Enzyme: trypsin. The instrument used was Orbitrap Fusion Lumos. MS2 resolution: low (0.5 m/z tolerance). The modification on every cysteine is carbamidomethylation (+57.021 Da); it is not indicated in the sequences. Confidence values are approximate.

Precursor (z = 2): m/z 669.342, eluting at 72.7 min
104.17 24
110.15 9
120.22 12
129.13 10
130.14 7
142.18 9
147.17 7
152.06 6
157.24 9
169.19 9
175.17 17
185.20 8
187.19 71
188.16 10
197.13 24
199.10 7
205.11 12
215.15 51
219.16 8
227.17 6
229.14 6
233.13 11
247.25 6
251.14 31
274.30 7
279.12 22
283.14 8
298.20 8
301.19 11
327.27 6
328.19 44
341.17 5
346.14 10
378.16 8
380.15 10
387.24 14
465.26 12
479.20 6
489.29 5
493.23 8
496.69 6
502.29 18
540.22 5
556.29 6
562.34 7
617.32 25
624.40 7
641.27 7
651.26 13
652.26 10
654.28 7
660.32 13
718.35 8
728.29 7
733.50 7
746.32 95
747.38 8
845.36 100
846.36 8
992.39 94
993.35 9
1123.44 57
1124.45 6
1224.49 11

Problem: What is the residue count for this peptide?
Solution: 11 residues.

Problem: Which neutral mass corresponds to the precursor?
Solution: 1336.669 Da, found by subtracting 1.00728 from the m/z and multiplying the difference by 2.

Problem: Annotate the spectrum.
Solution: {"175.17": "y1+ +R", "274.30": "y2+ +V", "387.24": "y3+ +I", "502.29": "y4+ +D", "617.32": "y5+ +D", "746.32": "y6+ +E", "845.36": "y7+ +V", "992.39": "y8+ +F", "496.69": "y8++", "1123.44": "y9+ +M", "562.34": "y9++", "1224.49": "y10+ +T", "215.15": "b2+ +LT", "346.14": "b3+ +M", "493.23": "b4+ +F", "728.29": "y6-H2O+", "197.13": "b2-H2O+", "328.19": "b3-H2O+", "187.19": "a2+", "465.26": "a4+", "660.32": "prec-H2O++", "104.17": "immonium M", "120.22": "immonium F", "747.38": "y6+ iso1", "846.36": "y7+ iso1", "993.35": "y8+ iso1", "1124.45": "y9+ iso1"}

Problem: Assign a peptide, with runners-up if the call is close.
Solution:
  LTMFVEDDIVR | 99%

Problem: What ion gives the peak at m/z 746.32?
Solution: At m/z 746.32: y6+, corresponding to the last 6 residues (EDDIVR), charge 1+.

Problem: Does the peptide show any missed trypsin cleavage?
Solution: The peptide contains none.

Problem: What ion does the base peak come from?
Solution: m/z: 845.36 | Ion: y7+ | Description: the last 7 residues (VEDDIVR), charge 1+